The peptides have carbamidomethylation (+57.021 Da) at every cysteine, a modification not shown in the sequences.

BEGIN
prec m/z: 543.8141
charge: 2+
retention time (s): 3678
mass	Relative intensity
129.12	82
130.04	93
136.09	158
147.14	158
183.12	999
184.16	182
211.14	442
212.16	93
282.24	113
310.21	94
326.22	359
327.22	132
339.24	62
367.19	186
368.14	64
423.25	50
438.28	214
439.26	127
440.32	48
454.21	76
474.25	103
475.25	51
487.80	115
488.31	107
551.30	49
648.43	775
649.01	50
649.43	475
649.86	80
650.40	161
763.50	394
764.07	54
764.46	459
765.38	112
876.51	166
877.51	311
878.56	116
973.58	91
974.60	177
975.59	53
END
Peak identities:
mz,ion
147.14,y1 +K
310.21,y2 +Y
367.19,y3 +G
438.28,y4 +A
551.30,y5 +I
648.43,y6 +P
763.50,y7 +D
876.51,y8 +L
973.58,y9 +P
211.14,b2 +IP
439.26,b4 +LD
129.12,y1-H2O
130.04,y1-NH3
183.12,a2
136.09,imm. Y
368.14,y3 13C
440.32,b4 13C
Sequence: IPLDPIAGYK
Probability correct: 99%
PTMs: none; Share of listed intensity explained: 54%; Order taken from the database: none

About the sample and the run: The peptides come from proteins digested with trypsin. Ions fragmented via HCD. The fragment scans are low resolution (about ±0.5 m/z).